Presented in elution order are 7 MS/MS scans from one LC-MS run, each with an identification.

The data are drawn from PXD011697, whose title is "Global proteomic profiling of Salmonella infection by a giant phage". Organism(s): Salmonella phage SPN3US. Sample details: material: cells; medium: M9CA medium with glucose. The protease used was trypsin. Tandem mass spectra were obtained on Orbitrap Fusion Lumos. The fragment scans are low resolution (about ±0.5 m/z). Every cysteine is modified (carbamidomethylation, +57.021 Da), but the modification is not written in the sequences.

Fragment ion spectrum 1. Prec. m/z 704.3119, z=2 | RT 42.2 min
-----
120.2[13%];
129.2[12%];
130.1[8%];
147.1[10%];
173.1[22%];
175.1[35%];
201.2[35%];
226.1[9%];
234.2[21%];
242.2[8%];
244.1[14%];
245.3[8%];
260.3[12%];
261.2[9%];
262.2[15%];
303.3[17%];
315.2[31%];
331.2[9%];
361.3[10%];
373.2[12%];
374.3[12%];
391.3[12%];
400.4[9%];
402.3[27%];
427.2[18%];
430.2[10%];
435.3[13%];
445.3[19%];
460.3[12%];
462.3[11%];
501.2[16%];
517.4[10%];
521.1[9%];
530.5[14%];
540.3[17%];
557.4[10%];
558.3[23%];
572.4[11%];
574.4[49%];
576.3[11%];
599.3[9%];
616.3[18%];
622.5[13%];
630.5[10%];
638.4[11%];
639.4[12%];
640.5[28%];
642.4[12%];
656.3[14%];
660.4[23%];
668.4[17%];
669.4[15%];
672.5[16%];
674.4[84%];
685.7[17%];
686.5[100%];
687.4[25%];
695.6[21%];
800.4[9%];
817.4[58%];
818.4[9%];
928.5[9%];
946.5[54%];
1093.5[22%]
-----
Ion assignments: 175.1 y1 +R, 303.3 y2 +Q, 402.3 y3 +V, 517.4 y4 +D, 574.4 y5 +G, 817.4 y7 +NE, 946.5 y8 +E, 1093.5 y9 +F, 201.2 b2 +AE, 315.2 b3 +N, 462.3 b4 +F, 800.4 y7-NH3, 445.3 b4-NH3, 173.1 a2, 695.6 precursor-H2O 2+, 120.2 immonium F, 818.4 y7 isotope
Peptide: AENFENEGDVQR [firm]

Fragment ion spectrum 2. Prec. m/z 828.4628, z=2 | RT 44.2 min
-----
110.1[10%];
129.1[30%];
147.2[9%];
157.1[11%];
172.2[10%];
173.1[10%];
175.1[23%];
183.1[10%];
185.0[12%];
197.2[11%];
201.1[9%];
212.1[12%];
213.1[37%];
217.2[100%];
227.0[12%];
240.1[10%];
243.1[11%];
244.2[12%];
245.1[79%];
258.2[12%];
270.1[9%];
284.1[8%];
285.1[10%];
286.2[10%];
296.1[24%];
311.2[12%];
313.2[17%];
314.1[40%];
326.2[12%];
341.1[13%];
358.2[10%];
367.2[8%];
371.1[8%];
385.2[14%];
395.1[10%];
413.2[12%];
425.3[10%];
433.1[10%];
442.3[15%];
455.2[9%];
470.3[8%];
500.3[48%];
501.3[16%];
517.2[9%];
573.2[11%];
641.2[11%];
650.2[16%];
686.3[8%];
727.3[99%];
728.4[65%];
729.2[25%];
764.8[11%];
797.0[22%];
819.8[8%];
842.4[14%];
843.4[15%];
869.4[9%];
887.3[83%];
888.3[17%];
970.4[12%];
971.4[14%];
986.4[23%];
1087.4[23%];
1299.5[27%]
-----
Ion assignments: 175.1 y1 +R, 501.3 y4 +VVQ, 727.3 y6 +PE, 842.4 y7 +D, 970.4 y8 +K, 313.2 b3 +KAI, 442.3 b4 +E, 573.2 b5 +M, 686.3 b6 +L, 157.1 y1-H2O, 385.2 y3-NH3, 183.1 b2-NH3, 296.1 b3-NH3, 425.3 b4-NH3, 172.2 a2, 285.1 y2-H2O or a3
Peptide: KAIEMLKDPEVVQR [firm]

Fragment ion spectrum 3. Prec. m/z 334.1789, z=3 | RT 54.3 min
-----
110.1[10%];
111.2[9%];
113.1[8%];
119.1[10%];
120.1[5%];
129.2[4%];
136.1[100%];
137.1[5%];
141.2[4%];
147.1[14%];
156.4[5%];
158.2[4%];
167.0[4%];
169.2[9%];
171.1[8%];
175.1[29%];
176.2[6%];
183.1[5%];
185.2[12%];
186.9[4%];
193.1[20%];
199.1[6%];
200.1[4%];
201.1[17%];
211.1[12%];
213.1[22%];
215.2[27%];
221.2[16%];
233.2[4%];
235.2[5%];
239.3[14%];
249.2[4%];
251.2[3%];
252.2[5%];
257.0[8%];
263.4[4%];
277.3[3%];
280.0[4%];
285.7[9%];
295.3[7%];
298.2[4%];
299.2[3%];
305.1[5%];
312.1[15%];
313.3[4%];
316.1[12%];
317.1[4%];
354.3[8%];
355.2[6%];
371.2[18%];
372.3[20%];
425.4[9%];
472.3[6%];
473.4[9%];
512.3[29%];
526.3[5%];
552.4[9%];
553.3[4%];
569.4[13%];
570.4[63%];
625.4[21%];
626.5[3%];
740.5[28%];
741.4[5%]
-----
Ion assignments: 175.1 y1 +R, 312.1 y2 +H, 425.4 y3 +L, 213.1 y3 2+, 512.3 y4 +S, 625.4 y5 +L, 740.5 y6 +D, 233.2 a2, 110.1 immonium H, 136.1 immonium Y, 626.5 y5 isotope, 741.4 y6 isotope
Peptide: YPDLSLHR [firm]

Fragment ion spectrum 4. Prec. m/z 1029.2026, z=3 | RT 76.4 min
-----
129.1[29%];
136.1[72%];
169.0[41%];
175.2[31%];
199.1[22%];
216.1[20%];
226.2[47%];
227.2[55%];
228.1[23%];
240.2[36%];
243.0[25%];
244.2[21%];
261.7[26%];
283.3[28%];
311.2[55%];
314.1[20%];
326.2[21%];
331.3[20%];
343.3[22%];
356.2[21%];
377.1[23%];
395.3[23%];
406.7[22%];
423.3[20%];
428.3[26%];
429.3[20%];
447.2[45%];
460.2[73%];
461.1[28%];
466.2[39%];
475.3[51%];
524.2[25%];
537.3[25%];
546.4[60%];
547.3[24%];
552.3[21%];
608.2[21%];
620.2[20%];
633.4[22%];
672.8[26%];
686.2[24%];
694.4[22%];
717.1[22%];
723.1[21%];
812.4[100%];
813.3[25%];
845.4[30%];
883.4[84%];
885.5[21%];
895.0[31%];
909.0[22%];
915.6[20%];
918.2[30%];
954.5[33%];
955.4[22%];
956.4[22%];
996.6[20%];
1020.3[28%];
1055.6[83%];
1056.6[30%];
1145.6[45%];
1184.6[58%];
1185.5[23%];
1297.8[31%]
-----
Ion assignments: 175.2 y1 +R, 812.4 y7, 406.7 y7 2+, 883.4 y8 +A, 954.5 y9 +A, 1055.6 y10 +T, 1184.6 y11 +E, 1297.8 y12 +I, 885.5 b17-H2O 2+, 813.3 y7 isotope, 955.4 y9 isotope, 1056.6 y10 isotope
Peptide: VQESEKPQPVEPEPAAAIETAAPQIAVER isolated at M+1 [good]

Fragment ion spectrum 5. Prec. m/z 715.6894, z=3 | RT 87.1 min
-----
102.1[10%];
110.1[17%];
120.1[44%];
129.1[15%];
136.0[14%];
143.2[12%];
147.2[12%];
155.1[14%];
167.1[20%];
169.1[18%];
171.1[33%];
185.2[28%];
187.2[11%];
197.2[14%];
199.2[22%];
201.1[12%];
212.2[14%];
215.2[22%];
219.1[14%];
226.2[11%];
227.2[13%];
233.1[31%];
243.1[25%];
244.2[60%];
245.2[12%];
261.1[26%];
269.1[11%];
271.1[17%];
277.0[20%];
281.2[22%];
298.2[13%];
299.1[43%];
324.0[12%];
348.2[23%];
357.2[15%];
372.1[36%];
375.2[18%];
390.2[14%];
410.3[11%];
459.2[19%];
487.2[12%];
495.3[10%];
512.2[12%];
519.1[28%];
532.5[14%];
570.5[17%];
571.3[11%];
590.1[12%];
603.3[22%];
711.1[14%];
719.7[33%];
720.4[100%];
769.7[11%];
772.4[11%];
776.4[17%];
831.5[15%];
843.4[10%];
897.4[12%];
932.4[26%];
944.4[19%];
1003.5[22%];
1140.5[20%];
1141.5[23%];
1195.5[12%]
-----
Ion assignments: 147.2 y1 +K, 244.2 y2 +P, 375.2 y3 +M, 512.2 y4 +H, 772.4 y6 +FL, 843.4 y7 +A, 944.4 y8 +T, 1140.5 y10 +PV, 720.4 y14 2+, 769.7 y15 2+ +V, 261.1 b2 +EM, 390.2 b3 +E, 129.1 y1-H2O, 226.2 y2-H2O, 227.2 y2-NH3, 357.2 y3-H2O, 243.1 b2-H2O, 372.1 b3-H2O, 519.1 b4-H2O, 590.1 b5-H2O, 233.1 a2, 110.1 immonium H, 120.1 immonium F
Peptide: EMEFAVPGGSPVTAFLHMPK [firm]

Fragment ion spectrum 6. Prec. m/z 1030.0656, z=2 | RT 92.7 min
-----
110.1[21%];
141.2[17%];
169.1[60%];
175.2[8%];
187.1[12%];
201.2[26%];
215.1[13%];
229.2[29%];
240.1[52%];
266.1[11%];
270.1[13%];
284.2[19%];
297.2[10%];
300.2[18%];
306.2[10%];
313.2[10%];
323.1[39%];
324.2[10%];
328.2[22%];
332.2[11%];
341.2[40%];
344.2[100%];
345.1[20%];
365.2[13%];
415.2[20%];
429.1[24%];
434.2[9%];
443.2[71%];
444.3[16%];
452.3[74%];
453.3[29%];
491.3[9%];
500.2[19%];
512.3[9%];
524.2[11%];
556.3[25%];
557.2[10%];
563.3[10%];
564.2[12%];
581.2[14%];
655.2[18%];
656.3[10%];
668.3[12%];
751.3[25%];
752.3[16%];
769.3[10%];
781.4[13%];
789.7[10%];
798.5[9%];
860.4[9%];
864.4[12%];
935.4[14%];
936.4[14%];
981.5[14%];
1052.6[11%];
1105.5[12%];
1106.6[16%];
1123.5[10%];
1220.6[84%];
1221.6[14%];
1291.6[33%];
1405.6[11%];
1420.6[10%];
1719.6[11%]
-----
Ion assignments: 284.2 y2 +HK, 452.3 y4 +PA, 581.2 y5 +E, 864.4 y8 +LGL, 935.4 y9 +A, 1105.5 y11 +GL, 229.2 b2 +DI, 344.2 b3 +D, 443.2 b4 +V, 556.3 b5 +L, 769.3 b7 +VN, 266.1 y2-H2O, 434.2 y4-H2O, 563.3 y5-H2O, 564.2 y5-NH3, 936.4 b9-H2O, 1106.6 b11-H2O, 1291.6 b13-NH3, 201.2 a2, 415.2 a4, 751.3 b7-H2O or y7, 110.1 immonium H, 444.3 b4 isotope, 453.3 y4 isotope, 557.2 b5 isotope
Peptide: DIDVLVNNAGLALGLEPAHK [firm]

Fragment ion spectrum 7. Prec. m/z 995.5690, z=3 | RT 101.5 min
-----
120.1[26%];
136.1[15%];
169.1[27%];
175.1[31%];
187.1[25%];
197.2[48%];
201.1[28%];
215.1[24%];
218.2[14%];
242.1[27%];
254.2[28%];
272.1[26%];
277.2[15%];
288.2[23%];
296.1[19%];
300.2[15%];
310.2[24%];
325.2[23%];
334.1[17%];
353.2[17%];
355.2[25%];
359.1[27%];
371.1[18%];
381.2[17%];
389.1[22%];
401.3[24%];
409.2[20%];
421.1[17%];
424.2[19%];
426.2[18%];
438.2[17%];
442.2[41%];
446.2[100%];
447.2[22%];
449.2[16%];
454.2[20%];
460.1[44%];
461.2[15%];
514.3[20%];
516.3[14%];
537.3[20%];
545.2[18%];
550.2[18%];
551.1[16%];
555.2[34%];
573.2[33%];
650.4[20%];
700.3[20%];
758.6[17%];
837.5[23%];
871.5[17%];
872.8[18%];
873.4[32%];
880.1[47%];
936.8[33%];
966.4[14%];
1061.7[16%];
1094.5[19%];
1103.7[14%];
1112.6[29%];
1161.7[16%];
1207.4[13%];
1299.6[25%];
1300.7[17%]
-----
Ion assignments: 218.2 y2 +AK, 175.1 y3 2+ +M, 446.2 y4 +P, 545.2 y5 +V, 550.2 y15 3+, 873.4 y16 2+ +P, 389.1 b4, 460.1 b5 +A, 573.2 b6 +I, 201.1 y2-NH3, 242.1 b3-H2O, 371.1 b4-H2O, 555.2 b6-H2O, 442.2 b5-H2O or y8 2+, 447.2 y4 isotope, 461.2 b5 isotope
Peptide: TSAEAILTTGPVVPVIVVNKLEHAVPMAK [good]